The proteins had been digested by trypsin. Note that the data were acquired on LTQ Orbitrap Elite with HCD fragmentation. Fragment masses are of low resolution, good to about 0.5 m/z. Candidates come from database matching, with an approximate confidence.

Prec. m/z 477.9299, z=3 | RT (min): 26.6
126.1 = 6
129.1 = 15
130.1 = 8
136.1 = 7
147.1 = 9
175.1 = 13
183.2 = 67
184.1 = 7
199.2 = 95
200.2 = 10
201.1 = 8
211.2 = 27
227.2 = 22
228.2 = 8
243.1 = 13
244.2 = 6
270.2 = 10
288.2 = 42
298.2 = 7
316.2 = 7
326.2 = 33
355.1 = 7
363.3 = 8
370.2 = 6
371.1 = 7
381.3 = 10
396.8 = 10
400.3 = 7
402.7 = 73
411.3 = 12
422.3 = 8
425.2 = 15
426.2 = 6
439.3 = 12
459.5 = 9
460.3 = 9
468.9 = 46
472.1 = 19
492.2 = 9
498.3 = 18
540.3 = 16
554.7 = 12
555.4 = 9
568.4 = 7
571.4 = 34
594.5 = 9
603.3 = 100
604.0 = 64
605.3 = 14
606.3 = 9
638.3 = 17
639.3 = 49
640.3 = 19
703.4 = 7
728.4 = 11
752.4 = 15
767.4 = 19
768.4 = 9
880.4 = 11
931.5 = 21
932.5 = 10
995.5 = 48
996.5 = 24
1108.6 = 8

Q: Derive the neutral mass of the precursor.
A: Result 1430.768 Da; calc: (m/z − 1.00728) × 3.

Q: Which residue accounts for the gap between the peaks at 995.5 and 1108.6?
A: The step is 113.1; leucine or isoleucine (L/I) has residue mass 113.1 and matches it.

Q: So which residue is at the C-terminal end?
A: Residue: lysine (K).

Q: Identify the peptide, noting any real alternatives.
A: IIPIDIESEM[+15.9949]KK
Assignment confidence: near certain, 99%

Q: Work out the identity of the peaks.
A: 147.1 (y1) | 422.3 (y3) | 638.3 (y5) | 767.4 (y6) | 880.4 (y7) | 995.5 (y8) | 498.3 (y8^2+) | 1108.6 (y9) | 554.7 (y9^2+) | 603.3 (y10^2+) | 402.7 (y10^3+) | 227.2 (b2) | 129.1 (y1-H2O) | 594.5 (y10-H2O^2+) | 199.2 (a2) | 472.1 (parent-H2O^3+) | 768.4 (y6 M+1) | 996.5 (y8 M+1)

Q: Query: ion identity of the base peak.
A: The peak at m/z 603.3 comes from y10^2+, that is, the last 10 residues (PIDIESEMKK), charge 2+.